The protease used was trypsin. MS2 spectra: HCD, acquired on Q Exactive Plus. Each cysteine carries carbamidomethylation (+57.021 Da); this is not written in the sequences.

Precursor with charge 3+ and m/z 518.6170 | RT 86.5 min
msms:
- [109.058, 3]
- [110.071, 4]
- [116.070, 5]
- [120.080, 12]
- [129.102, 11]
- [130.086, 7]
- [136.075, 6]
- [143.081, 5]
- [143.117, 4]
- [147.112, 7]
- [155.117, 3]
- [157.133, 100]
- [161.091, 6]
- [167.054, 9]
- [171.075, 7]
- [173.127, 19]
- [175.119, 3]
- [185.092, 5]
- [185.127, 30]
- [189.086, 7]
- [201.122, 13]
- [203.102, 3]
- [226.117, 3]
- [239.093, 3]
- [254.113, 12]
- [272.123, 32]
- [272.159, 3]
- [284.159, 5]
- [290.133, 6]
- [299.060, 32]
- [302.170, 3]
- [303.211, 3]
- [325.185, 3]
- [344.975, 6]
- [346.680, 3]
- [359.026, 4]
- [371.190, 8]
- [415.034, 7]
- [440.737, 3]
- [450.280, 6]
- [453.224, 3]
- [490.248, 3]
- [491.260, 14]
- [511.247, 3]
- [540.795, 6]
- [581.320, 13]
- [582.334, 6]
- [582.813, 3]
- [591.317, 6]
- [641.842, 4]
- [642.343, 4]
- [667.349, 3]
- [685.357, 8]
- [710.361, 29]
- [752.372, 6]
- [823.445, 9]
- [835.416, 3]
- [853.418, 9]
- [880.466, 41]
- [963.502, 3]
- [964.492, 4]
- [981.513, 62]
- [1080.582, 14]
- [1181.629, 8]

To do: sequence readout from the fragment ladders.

The precursor sits at m/z 518.6170 with charge 3+, so the neutral mass is 1552.829 Da.

y ladder, starting at 19.018 for water plus a proton, read from the C-terminus:
y1 147.112: +128.094 = K
y2 303.211: +156.099 = R
y3 450.280: +147.069 = F
y4 581.320: +131.040 = M
y5 710.361: +129.041 = E
y6 823.445: +113.084 = L/I
y7 880.466: +57.021 = G
y8 981.513: +101.047 = T
y9 1080.582: +99.069 = V
y10 1181.629: +101.047 = T
MH+ minus the last y ion: 372.21 = an unassigned stretch

b ions in order from the N-terminus, measured from a proton (1.007):
b2 185.127: +184.120 = a gap consistent with A + L/I
b3 272.159: +87.032 = S

Across the two ladders, b 272.159 to the complement of y 1181.629: 101.06 = T

These singly charged ions give only part of the sequence: <gap 184.120>STTVTGLEMFRK. L stands for leucine or isoleucine, which have the same mass.

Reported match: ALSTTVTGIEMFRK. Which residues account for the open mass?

AL accounts for the 184.120 gap (calc. 184.121).
The whole peptide comes to 1552.828 Da, against 1552.829 measured.

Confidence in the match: confident
Assigned peaks: 120.080 is imm(F); 129.102 is y1-H2O; 130.086 is y1-NH3; 147.112 is y1; 157.133 is a2; 161.091 is int. ST-CO; 171.075 is int. ST-H2O; 173.127 is int. LS-CO; 185.092 is int. TT-H2O; 185.127 is b2; 189.086 is int. ST; 201.122 is int. LS; 203.102 is int. TT; 272.123 is int. STT-H2O; 272.159 is b3; 284.159 is int. LST-H2O; 290.133 is int. STT; 302.170 is int. LST; 303.211 is y2; 346.680 is y5-H2O^2+; 440.737 is y7^2+; 450.280 is y3; 491.260 is y8^2+; 540.795 is y9^2+; 581.320 is y4; 591.317 is y10^2+; 641.842 is y11^2+; 642.343 is y11^2+ M+1; 685.357 is y12^2+; 710.361 is y5; 823.445 is y6; 880.466 is y7; 963.502 is y8-H2O; 964.492 is y8-NH3; 981.513 is y8; 1080.582 is y9; 1181.629 is y10